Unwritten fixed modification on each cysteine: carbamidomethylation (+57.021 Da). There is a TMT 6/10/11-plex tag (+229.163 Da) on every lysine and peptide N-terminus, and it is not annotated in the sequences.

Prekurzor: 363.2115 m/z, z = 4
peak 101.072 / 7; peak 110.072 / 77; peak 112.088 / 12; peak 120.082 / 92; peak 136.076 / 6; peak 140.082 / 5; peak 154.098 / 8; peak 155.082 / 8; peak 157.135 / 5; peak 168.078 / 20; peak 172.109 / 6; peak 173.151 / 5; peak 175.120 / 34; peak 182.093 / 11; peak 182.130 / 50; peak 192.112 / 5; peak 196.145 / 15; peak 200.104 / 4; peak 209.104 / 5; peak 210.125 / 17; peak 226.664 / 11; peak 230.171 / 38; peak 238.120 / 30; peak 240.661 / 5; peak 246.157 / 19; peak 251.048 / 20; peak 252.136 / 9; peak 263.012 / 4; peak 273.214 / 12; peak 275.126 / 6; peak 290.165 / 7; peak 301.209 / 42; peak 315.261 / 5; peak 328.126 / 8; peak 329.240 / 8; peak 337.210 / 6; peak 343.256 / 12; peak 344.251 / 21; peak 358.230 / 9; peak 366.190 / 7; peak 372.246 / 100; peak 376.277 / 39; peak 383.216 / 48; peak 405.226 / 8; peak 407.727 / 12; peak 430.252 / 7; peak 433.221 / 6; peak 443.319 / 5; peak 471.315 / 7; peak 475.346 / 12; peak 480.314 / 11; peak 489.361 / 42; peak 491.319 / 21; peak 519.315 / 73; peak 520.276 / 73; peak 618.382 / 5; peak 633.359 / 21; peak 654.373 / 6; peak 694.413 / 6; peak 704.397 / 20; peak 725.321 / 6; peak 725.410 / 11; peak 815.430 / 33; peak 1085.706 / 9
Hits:
1. AAFVQALHHAR	0.99
Monoisotopic mass: 1448.8204 Da | Error: -2.4 ppm | Intensity explained: 62% | Cleavages seen: 10 of 10 | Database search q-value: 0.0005 | Residues whose order the peaks leave open: none
Annotation:
imm. Q	101.072
imm. H	110.072
imm. R-NH3	112.088
imm. F	120.082
int QA-CO	172.109
y(1)+	175.120
y(3)++	192.112
int QA	200.104
int HA	209.104
intact tag	230.171
y(2)+	246.157
a(1)+	273.214
int HH	275.126
b(1)+	301.209
a(2)+	344.251
y(3)-NH3+	366.190
b(2)+	372.246
y(3)+	383.216
a(3)+	491.319
b(3)+	519.315
y(4)+	520.276
b(4)+	618.382
y(5)+	633.359
y(6)+	704.397
y(7)-NH3+	815.430

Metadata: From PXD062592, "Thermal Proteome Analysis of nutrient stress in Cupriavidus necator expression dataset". Origin (species): Cupriavidus necator H16. Sample details: strain: H16; material: cells. Peptides were produced with trypsin as the protease. Note that the instrument was Q Exactive. Peaks come from MaxQuant's processed lists, in which most multiply charged fragments are given as 1+.